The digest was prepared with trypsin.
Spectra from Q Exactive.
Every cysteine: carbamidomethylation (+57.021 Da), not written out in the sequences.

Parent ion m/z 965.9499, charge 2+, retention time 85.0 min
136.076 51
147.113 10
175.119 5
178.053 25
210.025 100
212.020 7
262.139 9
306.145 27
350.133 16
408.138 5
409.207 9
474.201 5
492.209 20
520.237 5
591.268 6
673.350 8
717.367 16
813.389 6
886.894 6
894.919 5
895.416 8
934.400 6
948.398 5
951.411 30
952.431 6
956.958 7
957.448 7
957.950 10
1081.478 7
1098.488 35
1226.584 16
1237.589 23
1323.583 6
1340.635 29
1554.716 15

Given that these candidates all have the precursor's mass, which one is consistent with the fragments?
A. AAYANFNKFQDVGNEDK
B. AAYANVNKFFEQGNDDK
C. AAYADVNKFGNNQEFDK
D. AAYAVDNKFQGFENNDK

AAYADVNKFGNNQEFDK, candidate C. Matched fragment ions of the b and y series: 6 for A, 6 for B, 13 for C and 11 for D.

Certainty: very high
Assigned peaks: imm(Y) 136.08; y(1) 147.11; y(2) 262.14; b(3) 306.15; int. YAD 350.13; y(3) 409.21; b(5)-H2O 474.20; b(5) 492.21; y(4)-H2O 520.24; b(6) 591.27; y(14)²⁺ 813.39; y(15)²⁺ 894.92; y(15)²⁺+i 895.42; y(8)-NH3 934.40; y(8) 951.41; precursor-H2O²⁺ 956.96; precursor-NH3²⁺ 957.45; precursor-NH3²⁺+i 957.95; y(9) 1098.49; y(10) 1226.58; y(11)-NH3 1323.58; y(11) 1340.64; y(13) 1554.72